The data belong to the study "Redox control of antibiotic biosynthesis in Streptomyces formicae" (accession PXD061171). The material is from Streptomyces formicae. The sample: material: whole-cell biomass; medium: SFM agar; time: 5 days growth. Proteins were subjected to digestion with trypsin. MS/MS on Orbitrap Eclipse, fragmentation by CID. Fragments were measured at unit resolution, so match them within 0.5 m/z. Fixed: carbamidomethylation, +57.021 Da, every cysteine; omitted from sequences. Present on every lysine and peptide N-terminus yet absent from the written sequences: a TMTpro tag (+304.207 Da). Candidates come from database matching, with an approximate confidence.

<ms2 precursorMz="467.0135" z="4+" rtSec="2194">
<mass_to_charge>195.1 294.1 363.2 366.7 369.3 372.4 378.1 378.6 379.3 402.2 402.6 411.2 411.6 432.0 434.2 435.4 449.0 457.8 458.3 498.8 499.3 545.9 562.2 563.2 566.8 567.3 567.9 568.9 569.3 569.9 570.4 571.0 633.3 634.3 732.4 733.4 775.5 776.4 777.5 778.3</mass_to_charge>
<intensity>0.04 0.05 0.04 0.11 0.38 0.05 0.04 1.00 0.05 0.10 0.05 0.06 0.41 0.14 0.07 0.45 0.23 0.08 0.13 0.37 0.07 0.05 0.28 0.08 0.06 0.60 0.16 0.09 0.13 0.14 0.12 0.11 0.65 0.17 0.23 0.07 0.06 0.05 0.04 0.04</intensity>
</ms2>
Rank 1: SKDGHVAQCVR
Probability correct: 99%
Modified residues: only the fixed ones
Elemental formula: C66[13C]14H135N21[15N]4O23S
Monoisotopic mass: 1864.0234 Da
Precursor mass error: +0.8 ppm
Matched intensity: 64%
Bond coverage: 5 of 10
Organism: Streptomyces formicae
Observed mass: 1864.025 Da
Order not shown by the fragments: S1-G4, C9-R11
Assigned peaks:
- y6++, 366.7
- b5+++, 378.6
- b6+++, 411.6
- y3+, 434.2
- y7++, 435.4
- b4++, 498.8
- y4+, 562.2
- y4+ iso1, 563.2
- b5++, 567.3
- y5+, 633.3
- y5+ iso1, 634.3
- y6+, 732.4
- y6+ iso1, 733.4